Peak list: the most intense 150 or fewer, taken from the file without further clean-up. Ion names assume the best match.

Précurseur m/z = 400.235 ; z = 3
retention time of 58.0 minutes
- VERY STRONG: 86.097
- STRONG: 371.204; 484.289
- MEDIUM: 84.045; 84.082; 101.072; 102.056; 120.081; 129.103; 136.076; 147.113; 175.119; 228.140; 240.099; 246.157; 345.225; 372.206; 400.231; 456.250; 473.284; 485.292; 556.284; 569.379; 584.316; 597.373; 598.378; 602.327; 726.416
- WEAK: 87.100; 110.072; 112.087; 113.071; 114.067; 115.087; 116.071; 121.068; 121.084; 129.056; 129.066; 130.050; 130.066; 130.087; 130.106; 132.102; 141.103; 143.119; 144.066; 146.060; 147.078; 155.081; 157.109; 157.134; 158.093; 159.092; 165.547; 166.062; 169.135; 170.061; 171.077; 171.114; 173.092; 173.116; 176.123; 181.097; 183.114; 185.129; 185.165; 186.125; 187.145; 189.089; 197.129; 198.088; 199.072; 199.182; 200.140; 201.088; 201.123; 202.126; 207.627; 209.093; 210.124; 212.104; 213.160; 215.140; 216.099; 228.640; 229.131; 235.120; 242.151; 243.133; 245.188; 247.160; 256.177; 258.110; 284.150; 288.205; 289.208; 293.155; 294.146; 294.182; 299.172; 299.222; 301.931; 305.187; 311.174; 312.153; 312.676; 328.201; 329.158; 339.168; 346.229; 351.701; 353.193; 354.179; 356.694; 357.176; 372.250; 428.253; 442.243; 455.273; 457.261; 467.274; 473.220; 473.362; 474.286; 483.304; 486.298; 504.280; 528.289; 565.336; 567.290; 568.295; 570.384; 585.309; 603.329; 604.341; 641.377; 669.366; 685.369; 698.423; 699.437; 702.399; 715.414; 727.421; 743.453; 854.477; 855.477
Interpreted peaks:
y1 +R: 175.119
y2 +A: 246.157
y3 +V: 345.225
y3++: 173.116
y4 +Q: 473.284
y5 +E: 602.327
y6 +L: 715.414
b2 +RV: 256.177
b3 +D: 371.204
b4 +L: 484.289
b5 +L: 597.373
b6 +E: 726.416
b7 +Q: 854.477
y1-H2O: 157.109
y1-NH3: 158.093
y2-NH3: 229.131
y3-NH3: 328.201
y4-H2O: 455.273
y5-H2O: 584.316
y5-NH3++: 293.155
b2-NH3++: 120.081
b3-H2O: 353.193
b3-NH3: 354.179
b9-NH3++: 504.280
a5: 569.379
a6: 698.423
internal VA-CO: 143.119
internal VA: 171.114
internal LE-CO: 215.140
internal EQ-H2O: 240.099
internal LE: 243.133
internal EQ: 258.110
internal QVA: 299.172
internal EQV-H2O: 339.168
internal EQV: 357.176
E-H2O immonium: 84.045
L/I immonium: 86.097
Q immonium: 101.072
E immonium: 102.056
R-NH3 immonium: 112.087
L/I immonium 13C: 87.100
y1 13C: 176.123
y2 13C: 247.160
y3 13C: 346.229
b3 13C: 372.206
y4 13C: 474.286
b4 13C: 485.292
b4 13C2: 486.298
a5 13C: 570.384
b5 13C: 598.378
y5 13C: 603.329
b6 13C: 727.421
b7 13C: 855.477
Proposed peptides: {"RVDLLEQVAR": "99%"}
PTMs: none
Chemical formula: C51H91N17O16
Calculated monoisotopic mass: 1197.6830 Da
Backbone bonds with an ion: 8 of 9
Protein match: Nesprin-3 (SYNE3, Q6ZMZ3)
Taxon: Homo sapiens

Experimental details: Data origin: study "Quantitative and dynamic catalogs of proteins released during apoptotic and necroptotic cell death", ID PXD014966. Source species: Homo sapiens. Recorded for this sample: time: 7 h; method: label-free. Digestion of the proteins employed trypsin. Fragmented by HCD.